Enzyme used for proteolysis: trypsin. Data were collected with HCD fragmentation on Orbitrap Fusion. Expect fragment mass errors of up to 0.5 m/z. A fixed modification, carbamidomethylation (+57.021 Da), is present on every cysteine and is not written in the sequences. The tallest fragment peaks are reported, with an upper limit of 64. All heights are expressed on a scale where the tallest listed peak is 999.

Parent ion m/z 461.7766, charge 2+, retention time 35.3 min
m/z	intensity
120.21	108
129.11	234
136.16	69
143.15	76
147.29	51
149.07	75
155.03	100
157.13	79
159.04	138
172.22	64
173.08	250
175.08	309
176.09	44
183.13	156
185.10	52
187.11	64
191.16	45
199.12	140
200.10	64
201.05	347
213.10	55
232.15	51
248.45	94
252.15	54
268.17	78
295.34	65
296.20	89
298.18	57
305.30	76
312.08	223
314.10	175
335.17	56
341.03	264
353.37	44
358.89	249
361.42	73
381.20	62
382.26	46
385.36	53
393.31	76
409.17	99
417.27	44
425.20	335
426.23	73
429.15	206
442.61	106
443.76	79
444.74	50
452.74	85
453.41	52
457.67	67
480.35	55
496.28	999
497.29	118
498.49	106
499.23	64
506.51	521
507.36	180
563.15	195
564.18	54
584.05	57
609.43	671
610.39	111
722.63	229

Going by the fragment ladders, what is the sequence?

Precursor at m/z 461.7766 and 2+, hence neutral mass 921.539 Da.

y series, C-terminal residue first, counted from water plus a proton (19.018):
y1 175.08: +156.06 = R
y2 312.08: +137.00 = H
y3 425.20: +113.12 = L/I
y4 496.28: +71.08 = A
y5 609.43: +113.15 = L/I
Spacing between the final y ion and MH+: 313.12 = a stretch of undetermined residues

The b ladder begins at 1.007 (a proton) and is read from the N-terminus:
b2 201.05: +200.04 = a gap that could be A + E, or L/I + S, or T + V
b3 314.10: +113.05 = L/I

Result: <200.04>LLALHR, incomplete where a mass is shown. Mass does not tell L from I, so L stands for either.

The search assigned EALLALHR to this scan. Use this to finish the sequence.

Gap 200.04 -> EA (200.080)
Whole peptide: calculated 921.540 Da, measured 921.539.

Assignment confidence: confident, 99%
Matched peaks: {"y1+": 175.08, "y2+": 312.08, "y3+": 425.20, "y4+": 496.28, "y5+": 609.43, "b2+": 201.05, "b3+": 314.10, "y1-H2O+": 157.13, "b2-H2O+": 183.13, "b3-H2O+": 296.20, "b4-H2O+": 409.17, "a2+": 173.08, "prec-H2O++": 452.74, "y3+ 13C": 426.23, "y4+ 13C": 497.29, "y5+ 13C": 610.39}